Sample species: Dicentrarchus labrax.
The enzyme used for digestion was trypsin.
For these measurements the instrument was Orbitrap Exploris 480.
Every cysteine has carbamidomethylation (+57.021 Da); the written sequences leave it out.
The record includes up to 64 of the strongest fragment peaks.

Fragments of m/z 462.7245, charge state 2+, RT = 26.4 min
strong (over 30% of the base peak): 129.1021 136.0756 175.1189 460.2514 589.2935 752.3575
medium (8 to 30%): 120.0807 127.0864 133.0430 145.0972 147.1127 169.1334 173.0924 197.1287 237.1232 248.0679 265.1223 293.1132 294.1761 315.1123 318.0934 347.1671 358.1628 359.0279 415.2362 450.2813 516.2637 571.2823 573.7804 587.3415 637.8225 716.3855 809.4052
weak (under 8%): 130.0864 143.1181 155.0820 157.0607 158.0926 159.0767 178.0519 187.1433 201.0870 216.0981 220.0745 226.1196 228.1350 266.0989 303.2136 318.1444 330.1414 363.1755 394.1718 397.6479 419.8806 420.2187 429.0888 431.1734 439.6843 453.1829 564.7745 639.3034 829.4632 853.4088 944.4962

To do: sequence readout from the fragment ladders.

The precursor appears at m/z 462.7245 with charge 2+; its neutral mass is 923.434 Da.

y series, C-terminal residue first, counted from water plus a proton (19.018):
y1 175.1189: +156.1011 = R
y3 347.1671: +172.0482 = a gap that fits D + G (order open)
y4 460.2514: +113.0843 = L/I
y5 589.2935: +129.0421 = E
y6 752.3575: +163.0640 = Y
y7 853.4088: +101.0513 = T
Step from the last y ion to MH+: 71.03 = A

Together the steps give ATYEL[172.0482]R, with each open stretch written as its mass. L stands for leucine or isoleucine, which have the same mass.

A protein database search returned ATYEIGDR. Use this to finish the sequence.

- GD: calculated 172.048, observed 172.0482
Whole peptide: calculated 923.435 Da, measured 923.434.

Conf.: 0.99
Fragment matches: imm. Y 136.0756, a2 145.0972, b2-H2O 155.0820, y1-NH3 158.0926, b2 173.0924, y1 175.1189, b3-H2O 318.1444, y3-NH3 330.1414, y3 347.1671, y4 460.2514, y5-H2O 571.2823, y5 589.2935, y6 752.3575, y7 853.4088